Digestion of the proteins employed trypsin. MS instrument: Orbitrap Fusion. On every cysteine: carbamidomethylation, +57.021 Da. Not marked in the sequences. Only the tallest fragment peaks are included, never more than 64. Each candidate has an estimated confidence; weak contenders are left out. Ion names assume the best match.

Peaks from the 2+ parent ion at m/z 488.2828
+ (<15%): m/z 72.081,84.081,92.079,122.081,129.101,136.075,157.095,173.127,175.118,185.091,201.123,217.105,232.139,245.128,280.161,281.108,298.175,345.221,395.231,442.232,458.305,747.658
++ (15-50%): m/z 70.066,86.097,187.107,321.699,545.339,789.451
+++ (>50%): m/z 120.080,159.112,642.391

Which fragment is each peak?
70.066: imm. P | 72.081: imm. V | 86.097: imm. L/I | 120.080: imm. F | 157.095: PS-CO internal | 159.112: a(2) | 173.127: SL-CO internal | 175.118: y(1) | 185.091: PS internal | 187.107: b(2) | 201.123: SL internal | 232.139: y(2) | 245.128: FP internal | 298.175: PSL internal | 321.699: y(6)^2 | 345.221: y(3) | 395.231: y(7)^2 | 458.305: y(4) | 545.339: y(5) | 642.391: y(6) | 789.451: y(7)

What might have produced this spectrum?
SVFPSLIGR
How sure: 0.99

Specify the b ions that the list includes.
b2.

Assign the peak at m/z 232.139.
m/z 232.139 is identified as y(2), representing the last 2 residues (GR), charge 1+.

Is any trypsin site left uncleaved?
Missed cleavages: none.

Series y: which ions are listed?
y1, y2, y3, y4, y5, y6 and y7.